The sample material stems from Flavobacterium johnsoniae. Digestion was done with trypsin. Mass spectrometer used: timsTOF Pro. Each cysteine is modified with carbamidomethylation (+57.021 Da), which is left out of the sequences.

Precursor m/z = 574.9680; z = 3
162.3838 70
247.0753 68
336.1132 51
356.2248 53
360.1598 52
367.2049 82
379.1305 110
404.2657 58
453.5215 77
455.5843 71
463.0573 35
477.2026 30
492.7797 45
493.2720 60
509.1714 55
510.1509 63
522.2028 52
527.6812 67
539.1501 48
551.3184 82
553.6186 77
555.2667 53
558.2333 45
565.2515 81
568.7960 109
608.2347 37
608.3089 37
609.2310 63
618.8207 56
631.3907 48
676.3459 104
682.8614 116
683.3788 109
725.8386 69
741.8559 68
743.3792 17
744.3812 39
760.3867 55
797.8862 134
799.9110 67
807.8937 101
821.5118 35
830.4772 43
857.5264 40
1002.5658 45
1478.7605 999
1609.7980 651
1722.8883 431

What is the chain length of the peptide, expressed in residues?
Peptide length = 14 residues.

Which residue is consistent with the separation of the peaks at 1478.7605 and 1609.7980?
The gap equals 131.0375 and corresponds to methionine (M), which has a residue mass of 131.0405.

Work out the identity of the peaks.
y3 +TRK 404.27, y5 +QV 631.39, y8 +QKD 1002.57, y9 2+ +V 551.32, y12 +DFD 1478.76, y13 +M 1609.80, b3 +IMD 360.16, y8-H2O 2+ 492.78, y8-NH3 2+ 493.27, precursor 1722.89, int(MD) 247.08, int(MDFD) 509.17

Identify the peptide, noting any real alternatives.
- IMDFDVQKDQVTRK | high, 99%

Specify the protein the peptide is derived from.
non-specific protein-tyrosine kinase (wzc, A5FN22), residues 332 to 345.

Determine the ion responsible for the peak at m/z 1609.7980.
What appears at m/z 1609.7980 is y13, namely the last 13 residues (MDFDVQKDQVTRK), charge 1+.